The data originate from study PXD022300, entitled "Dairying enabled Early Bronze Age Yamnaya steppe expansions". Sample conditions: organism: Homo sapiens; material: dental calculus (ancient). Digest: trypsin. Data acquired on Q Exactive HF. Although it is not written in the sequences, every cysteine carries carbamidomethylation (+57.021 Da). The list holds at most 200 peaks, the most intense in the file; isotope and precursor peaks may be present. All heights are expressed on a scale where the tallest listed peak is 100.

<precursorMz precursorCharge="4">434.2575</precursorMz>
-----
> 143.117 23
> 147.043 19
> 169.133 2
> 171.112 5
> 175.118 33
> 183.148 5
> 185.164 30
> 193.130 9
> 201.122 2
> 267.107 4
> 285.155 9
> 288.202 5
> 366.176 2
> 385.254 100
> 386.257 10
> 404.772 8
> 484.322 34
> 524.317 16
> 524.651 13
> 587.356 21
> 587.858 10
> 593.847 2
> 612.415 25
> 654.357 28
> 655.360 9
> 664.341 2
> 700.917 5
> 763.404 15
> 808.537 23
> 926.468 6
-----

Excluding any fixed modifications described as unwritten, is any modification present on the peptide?
No modification to report.

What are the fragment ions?
175.118 y_1, 288.202 y_2, 385.254 y_3, 193.130 y_3++, 484.322 y_4, 612.415 y_5, 808.537 y_7, 404.772 y_7++, 587.356 y_10++, 700.917 y_12++, 524.317 y_14+++, 926.468 b_8, 143.117 internal GL-CO, 171.112 internal GL, 267.107 internal HE, 285.155 internal GLN, 366.176 internal HEV, 386.257 y_3 M+1, 524.651 y_14+++ M+1, 587.858 y_10++ M+1

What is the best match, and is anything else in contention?
YGLNIHEVPVKVPLR
How sure: secure

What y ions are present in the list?
y1, y2, y3, y4, y5, y7, y10, y12 and y14.